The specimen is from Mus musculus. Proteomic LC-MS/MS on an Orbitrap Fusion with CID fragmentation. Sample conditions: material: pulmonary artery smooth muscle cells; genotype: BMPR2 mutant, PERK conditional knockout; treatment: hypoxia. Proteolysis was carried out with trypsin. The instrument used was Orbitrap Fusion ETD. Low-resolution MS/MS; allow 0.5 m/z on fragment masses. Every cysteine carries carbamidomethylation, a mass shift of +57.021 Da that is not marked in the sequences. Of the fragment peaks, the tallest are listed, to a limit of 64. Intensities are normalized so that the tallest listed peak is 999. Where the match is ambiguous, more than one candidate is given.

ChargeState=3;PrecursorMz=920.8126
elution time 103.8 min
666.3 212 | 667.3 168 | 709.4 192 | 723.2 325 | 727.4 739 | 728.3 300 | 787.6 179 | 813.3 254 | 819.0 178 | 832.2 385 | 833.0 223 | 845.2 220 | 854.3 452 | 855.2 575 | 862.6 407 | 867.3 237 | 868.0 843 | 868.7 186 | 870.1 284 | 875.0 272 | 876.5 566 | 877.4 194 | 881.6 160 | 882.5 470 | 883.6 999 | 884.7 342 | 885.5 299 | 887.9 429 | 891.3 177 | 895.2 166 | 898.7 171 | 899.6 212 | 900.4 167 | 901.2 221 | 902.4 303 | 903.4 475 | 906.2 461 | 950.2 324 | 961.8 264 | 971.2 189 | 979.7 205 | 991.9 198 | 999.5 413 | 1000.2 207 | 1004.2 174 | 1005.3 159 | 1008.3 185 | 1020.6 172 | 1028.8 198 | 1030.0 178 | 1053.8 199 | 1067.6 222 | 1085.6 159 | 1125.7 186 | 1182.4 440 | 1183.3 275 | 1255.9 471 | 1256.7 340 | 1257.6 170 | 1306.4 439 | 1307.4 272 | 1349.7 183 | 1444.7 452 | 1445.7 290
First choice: GIADVTGIPLGEIISFNIFYELFTM
Confidence: weak
Precursor neutral mass: 2759.416 Da
Ions assigned:
709.4	b8-H2O
727.4	b8
728.3	b8+i
906.2	b18²⁺
950.2	y7
979.7	b19²⁺
1125.7	b21²⁺
1182.4	b22²⁺
1255.9	b23²⁺
1306.4	b24²⁺
1349.7	b14